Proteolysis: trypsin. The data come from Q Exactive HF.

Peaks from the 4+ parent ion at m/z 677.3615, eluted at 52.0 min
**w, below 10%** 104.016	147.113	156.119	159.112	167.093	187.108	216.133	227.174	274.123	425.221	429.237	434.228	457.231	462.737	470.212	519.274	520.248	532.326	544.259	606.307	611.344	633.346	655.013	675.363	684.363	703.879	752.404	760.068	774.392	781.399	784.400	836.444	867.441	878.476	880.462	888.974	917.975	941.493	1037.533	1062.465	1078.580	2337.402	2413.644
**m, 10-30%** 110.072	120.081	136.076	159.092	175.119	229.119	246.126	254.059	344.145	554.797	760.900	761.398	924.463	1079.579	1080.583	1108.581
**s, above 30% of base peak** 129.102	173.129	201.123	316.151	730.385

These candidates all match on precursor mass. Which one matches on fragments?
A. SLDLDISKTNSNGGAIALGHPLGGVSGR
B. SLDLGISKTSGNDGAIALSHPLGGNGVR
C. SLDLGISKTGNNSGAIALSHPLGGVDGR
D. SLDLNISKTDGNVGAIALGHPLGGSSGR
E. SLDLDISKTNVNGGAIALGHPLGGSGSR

The answer is E, SLDLDISKTNVNGGAIALGHPLGGSGSR. b and y ion matches: 9 for A, 5 for B, 5 for C, 18 for D and 22 for E.

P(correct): 0.99
Identified fragments:
173.129,a2
730.385,y8
201.123,b2
316.151,b3
110.072,imm. H
924.463,y10
344.145,int DLD
229.119,int LD
761.398,y17 2+ 13C
1108.581,y12
175.119,y1
554.797,y12 2+
760.900,y17 2+
216.133,int SK
520.248,y6
1037.533,y11
703.879,y16 2+
867.441,y9
917.975,y20 2+
544.259,b5
434.228,y9 2+
462.737,y10 2+
519.274,y11 2+
675.363,y15 2+
611.344,y13 2+
760.068,y24 3+
655.013,y21 3+
425.221,y9-H2O 2+
429.237,b4
457.231,int LDLD